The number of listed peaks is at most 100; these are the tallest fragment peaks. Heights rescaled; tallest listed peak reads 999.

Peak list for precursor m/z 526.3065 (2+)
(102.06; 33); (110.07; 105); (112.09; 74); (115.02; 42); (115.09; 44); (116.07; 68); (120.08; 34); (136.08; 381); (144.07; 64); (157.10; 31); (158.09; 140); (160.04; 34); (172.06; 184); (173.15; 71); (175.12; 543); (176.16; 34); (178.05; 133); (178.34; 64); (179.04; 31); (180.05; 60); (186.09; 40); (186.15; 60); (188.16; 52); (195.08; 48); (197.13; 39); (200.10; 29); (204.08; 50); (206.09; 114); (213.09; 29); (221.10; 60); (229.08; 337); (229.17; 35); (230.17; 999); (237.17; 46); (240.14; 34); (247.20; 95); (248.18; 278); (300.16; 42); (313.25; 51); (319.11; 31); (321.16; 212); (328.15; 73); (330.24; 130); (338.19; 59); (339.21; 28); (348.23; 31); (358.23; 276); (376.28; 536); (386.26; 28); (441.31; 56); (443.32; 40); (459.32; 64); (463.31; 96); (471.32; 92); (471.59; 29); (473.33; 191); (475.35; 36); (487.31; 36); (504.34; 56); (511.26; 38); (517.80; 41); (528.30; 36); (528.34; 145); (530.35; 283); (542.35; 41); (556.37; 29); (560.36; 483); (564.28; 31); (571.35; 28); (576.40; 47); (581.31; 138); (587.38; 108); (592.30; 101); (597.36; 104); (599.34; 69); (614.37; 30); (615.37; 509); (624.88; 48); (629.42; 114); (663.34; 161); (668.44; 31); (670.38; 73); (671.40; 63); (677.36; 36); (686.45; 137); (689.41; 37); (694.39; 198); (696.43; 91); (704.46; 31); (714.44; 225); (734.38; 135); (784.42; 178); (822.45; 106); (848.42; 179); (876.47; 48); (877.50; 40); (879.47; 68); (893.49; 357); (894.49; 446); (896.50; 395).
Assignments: {"tag ion": 230.17, "y1": 175.12, "b4": 615.37, "immonium Y": 136.08, "b1": 358.23, "b5": 714.44, "y2-NH3": 321.16, "y6": 694.39, "b3": 528.34, "y1-NH3": 158.09, "y5": 581.31, "a5": 686.45, "a1": 330.24, "a4": 587.38, "b4-H2O": 597.36, "b2": 471.32, "b5-H2O": 696.43, "immonium R-NH3": 112.09, "y2": 338.19, "precursor-NH3++": 517.80, "a2": 443.32, "b6": 877.50, "y6-NH3": 677.36, "y5-NH3": 564.28}
Peptide candidates: {"(+229.16)-QIGSVYR": "99%"}
Modifications: a TMT 6/10/11-plex tag on the N-terminus; Formula: C44[13C]4H79N12[15N]O13; Monoisotopic mass: 1050.6025 Da; Precursor error: -3.8 ppm; Matched intensity: 39%; Bonds covered: 6 of 6; Observed mass: 1050.598 Da; Residues whose order the peaks leave open: none

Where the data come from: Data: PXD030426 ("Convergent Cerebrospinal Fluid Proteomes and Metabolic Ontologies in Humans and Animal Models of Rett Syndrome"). Species listed for the study: Homo sapiens and Rattus norvegicus. The study compares proteomes of wild type and Mecp2 knockout rat cortex, hippocampus and cerebrospinal fluid at postnatal day 25, cerebrospinal fluid of Rett syndrome patients before and after recombinant IGF-1 treatment, and LUHMES neurons carrying Mecp2 knockout or disease-associated point mutations. Tissue and cell samples were TMT-labelled; cerebrospinal fluid was measured label-free. Only two TMT pooled runs are deposited here. Peptides were generated by digestion with trypsin. Fragment spectra were generated by HCD and measured on Orbitrap Fusion Lumos.